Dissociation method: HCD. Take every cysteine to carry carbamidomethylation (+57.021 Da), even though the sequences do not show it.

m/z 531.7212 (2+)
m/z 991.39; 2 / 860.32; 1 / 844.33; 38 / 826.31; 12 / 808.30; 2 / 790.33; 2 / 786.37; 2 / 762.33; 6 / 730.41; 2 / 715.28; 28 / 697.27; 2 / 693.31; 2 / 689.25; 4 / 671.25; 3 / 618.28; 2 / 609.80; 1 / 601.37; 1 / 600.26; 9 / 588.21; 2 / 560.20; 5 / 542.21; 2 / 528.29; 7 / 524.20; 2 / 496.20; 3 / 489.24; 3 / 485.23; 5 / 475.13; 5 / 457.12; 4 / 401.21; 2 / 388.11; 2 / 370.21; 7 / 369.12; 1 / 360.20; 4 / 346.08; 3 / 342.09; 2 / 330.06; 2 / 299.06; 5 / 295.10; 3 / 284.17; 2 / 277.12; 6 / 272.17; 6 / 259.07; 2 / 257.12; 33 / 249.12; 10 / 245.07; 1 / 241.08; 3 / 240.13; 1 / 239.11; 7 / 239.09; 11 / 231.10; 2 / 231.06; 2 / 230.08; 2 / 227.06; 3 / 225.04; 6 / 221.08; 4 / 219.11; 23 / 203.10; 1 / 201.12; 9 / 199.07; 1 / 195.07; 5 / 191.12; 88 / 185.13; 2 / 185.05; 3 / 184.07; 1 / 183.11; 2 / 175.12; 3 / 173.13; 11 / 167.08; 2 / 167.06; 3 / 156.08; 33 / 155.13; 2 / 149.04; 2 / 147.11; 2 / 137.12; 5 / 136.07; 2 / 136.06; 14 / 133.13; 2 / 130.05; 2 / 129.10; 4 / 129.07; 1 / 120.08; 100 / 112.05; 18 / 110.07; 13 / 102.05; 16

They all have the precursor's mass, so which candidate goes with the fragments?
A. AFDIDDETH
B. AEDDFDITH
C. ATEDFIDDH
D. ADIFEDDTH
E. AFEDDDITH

Choice E (AFEDDDITH).

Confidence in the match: 99%
Peaks accounted for: 120.08 (imm F), 191.12 (a2), 844.33 (y7), 257.12 (y2), 156.08 (y1), 715.28 (y6), 219.11 (b2), 102.05 (imm E), 110.07 (imm H), 826.31 (y7-H2O), 249.12 (int FE-CO), 600.26 (y5), 370.21 (y3), 239.11 (y2-H2O), 277.12 (int FE), 485.23 (y4), 475.13 (int EDDD), 346.08 (int DDD), 496.20 (y8²⁺), 227.06 (int ED-H2O), 231.06 (int DD), 991.39 (y8), 697.27 (y6-H2O), 245.07 (int ED)